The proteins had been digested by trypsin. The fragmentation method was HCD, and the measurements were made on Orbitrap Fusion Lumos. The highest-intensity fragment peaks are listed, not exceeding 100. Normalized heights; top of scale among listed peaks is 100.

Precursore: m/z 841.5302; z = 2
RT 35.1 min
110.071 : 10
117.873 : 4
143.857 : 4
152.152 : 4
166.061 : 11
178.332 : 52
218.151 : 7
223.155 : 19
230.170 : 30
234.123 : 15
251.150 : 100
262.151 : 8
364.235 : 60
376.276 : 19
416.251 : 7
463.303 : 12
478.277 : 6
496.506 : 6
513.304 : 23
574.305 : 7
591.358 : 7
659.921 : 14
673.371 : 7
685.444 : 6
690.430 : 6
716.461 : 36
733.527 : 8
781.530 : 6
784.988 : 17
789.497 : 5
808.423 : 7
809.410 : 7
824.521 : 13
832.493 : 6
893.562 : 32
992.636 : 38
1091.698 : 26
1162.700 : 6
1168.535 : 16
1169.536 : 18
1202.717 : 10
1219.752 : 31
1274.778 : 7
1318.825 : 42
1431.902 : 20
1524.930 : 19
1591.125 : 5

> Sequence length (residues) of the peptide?
Its length is 10 residues.

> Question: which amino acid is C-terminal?
Lysine, K.

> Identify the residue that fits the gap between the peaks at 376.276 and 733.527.
The difference is 357.251, which corresponds to lysine (K) with a TMT 6/10/11-plex tag, residue mass 357.258.

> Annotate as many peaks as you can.
110.071 -> Imm-H | 223.155 -> a2 | 230.170 -> cleaved tag | 251.150 -> b2 | 364.235 -> b3 | 376.276 -> y1 | 463.303 -> b4 | 478.277 -> int. HIVQ | 591.358 -> b5 | 659.921 -> y7 2+ | 690.430 -> b6 | 716.461 -> y8 2+ | 733.527 -> y2 | 784.988 -> y9 2+ | 789.497 -> b7 | 893.562 -> y3 | 992.636 -> y4 | 1091.698 -> y5 | 1202.717 -> y6-NH3 | 1219.752 -> y6 | 1318.825 -> y7 | 1431.902 -> y8

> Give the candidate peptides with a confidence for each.
LHIVQVVC[+57.0215]K[+229.1629]K[+229.1629], 0.99

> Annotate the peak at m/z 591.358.
m/z 591.358 represents b5, namely the first 5 residues (LHIVQ), charge 1+.